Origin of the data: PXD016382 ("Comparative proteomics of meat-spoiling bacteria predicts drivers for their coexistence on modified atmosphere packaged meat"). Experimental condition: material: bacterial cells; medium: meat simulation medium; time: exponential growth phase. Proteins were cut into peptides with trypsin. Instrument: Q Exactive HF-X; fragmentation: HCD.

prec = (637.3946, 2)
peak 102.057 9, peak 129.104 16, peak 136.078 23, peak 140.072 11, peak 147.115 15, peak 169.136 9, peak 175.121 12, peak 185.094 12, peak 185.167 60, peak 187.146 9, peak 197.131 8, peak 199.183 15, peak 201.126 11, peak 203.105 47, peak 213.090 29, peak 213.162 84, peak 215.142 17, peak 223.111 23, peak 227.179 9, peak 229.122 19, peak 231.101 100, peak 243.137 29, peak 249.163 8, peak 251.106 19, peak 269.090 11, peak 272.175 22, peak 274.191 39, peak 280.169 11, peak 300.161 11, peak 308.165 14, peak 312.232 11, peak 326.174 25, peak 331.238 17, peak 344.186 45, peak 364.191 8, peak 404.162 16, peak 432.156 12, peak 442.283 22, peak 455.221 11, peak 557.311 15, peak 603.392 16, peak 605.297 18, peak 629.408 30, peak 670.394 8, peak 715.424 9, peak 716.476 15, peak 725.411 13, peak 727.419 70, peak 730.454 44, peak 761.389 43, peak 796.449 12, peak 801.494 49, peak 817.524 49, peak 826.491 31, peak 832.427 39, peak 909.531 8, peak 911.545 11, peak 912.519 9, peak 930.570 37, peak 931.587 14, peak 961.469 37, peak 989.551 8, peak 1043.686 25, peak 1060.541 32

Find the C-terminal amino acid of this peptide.
The residue is lysine (K).

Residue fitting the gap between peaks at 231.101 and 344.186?
Gap 113.085: leucine or isoleucine (L/I), residue mass 113.084.

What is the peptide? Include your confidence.
TELLTITNLKK, 0.90

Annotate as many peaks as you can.
147.115 = y1, 603.392 = y5, 716.476 = y6, 817.524 = y7, 231.101 = b2, 344.186 = b3, 129.104 = y1-H2O, 213.090 = b2-H2O, 326.174 = b3-H2O, 203.105 = a2, 102.057 = Imm-E
Further peaks fit a co-eluting peptide: VLVEAGVSEDVR [z=2] - 175.121 = y1, 213.162 = b2, 274.191 = y2, 312.232 = b3, 605.297 = y5, 761.389 = y7, 832.427 = y8, 961.469 = y9, 1060.541 = y10